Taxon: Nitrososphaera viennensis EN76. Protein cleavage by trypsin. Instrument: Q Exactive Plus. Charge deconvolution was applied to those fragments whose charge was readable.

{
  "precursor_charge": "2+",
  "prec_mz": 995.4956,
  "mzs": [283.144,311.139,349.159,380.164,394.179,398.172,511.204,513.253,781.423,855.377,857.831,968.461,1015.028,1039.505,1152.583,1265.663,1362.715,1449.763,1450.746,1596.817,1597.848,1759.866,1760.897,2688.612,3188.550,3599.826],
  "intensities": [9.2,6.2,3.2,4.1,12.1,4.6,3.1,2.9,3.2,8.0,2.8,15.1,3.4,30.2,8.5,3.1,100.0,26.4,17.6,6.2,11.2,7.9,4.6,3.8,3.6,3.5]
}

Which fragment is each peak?
mz,ion
283.14,YF-CO internal
311.14,YF internal
380.16,YFS-H2O internal
394.18,b3
398.17,YFS internal
855.38,y7
968.46,y8
1039.51,y9
1152.58,y10
1265.66,y11
1362.72,y12
1449.76,y13
1596.82,y14
1759.87,y15

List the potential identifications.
{"VMYFSPLLALTEDFESK": 0.99}

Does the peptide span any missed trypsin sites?
No missed cleavages.

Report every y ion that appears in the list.
y7, y8, y9, y10, y11, y12, y13, y14 and y15.

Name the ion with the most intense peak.
Assignment for m/z 1362.715: y12, i.e. the last 12 residues (PLLALTEDFESK), charge 1+.

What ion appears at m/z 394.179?
The peak at m/z 394.179 is b3: the first 3 residues (VMY), charge 1+.